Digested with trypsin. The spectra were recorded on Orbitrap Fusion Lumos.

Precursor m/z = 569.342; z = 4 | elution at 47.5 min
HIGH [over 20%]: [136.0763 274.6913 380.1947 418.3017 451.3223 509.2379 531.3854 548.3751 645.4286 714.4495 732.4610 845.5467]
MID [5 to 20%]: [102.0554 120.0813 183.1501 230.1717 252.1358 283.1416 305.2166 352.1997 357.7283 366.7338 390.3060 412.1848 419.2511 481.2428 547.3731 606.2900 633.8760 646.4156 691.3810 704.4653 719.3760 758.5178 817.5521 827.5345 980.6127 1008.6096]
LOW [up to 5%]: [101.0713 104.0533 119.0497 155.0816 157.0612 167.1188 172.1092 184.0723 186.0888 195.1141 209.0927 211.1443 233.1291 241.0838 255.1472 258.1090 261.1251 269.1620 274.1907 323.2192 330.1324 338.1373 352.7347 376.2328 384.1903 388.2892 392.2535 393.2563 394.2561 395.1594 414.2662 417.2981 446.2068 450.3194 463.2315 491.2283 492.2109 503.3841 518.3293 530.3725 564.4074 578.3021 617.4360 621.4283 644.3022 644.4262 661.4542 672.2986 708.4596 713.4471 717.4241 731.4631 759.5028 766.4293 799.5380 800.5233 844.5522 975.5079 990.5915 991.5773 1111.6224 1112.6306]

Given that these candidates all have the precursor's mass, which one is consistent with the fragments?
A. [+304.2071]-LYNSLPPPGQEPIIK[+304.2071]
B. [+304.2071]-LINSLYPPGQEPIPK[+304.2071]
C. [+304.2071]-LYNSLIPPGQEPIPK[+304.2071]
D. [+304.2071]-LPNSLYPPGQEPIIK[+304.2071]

Option B, [+304.2071]-LINSLYPPGQEPIPK[+304.2071]. Matched b and y ions per candidate: 3 for A, 12 for B, 8 for C and 3 for D.

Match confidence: 99%
Matched peaks: 101.0713 = imm(Q); 102.0554 = imm(E); 136.0763 = imm(Y); 155.0816 = internal-PG; 167.1188 = internal-PP-CO; 183.1501 = internal-PI-CO; 186.0888 = internal-GQ; 195.1141 = internal-PP; 211.1443 = internal-PI; 233.1291 = internal-YP-CO; 252.1358 = internal-PPG; 258.1090 = internal-QE; 261.1251 = internal-YP; 274.6913 = y2(2+); 283.1416 = internal-PGQ; 305.2166 = whole tag; 380.1947 = internal-PPGQ; 390.3060 = a1; 412.1848 = internal-PGQE; 418.3017 = b1; 451.3223 = y1; 509.2379 = internal-PPGQE; 531.3854 = b2; 548.3751 = y2; 606.2900 = internal-PPGQEP; 617.4360 = a3; 633.8760 = y9(2+); 645.4286 = b3; 661.4542 = y3; 704.4653 = a4; 714.4495 = b4-H2O; 732.4610 = b4; 758.5178 = y4; 817.5521 = a5; 827.5345 = b5-H2O; 845.5467 = b5; 980.6127 = a6; 990.5915 = b6-H2O; 991.5773 = b6-NH3; 1008.6096 = b6